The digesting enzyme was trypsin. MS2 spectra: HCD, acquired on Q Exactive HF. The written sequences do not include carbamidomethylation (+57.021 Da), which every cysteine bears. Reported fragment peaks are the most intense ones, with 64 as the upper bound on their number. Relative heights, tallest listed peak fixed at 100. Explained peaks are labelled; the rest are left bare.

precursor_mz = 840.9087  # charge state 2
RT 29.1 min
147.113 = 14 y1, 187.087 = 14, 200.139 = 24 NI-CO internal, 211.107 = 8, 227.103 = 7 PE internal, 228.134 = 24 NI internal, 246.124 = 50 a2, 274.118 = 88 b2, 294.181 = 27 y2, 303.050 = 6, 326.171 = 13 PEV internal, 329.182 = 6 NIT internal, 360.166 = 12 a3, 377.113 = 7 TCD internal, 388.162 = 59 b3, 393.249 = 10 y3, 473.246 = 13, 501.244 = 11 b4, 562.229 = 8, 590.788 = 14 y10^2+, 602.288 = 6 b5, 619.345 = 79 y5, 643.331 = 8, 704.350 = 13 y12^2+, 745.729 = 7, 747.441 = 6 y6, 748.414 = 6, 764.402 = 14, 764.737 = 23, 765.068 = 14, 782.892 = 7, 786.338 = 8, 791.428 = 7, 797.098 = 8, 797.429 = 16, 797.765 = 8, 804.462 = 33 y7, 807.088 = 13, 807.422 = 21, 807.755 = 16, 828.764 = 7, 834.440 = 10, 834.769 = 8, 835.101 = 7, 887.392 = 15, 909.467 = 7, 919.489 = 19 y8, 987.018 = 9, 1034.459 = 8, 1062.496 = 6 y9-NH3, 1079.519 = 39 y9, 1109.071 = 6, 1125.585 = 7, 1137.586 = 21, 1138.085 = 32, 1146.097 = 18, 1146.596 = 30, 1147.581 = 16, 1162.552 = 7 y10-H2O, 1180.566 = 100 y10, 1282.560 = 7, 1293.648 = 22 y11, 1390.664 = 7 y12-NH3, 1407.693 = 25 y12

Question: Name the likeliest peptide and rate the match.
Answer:
1. SWNITCDGKPEVFK (0.99)

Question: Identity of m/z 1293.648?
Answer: The ion y11 accounts for m/z 1293.648: the last 11 residues (ITCDGKPEVFK), charge 1+.

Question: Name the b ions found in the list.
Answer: b2, b3, b4 and b5.

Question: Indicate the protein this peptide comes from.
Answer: F10B6.35 (Q9LQT7), residues 342 to 355; number of other genes with the same peptide: 2.

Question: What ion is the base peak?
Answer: The identity of the m/z 1180.566 peak is y10: the last 10 residues (TCDGKPEVFK), charge 1+.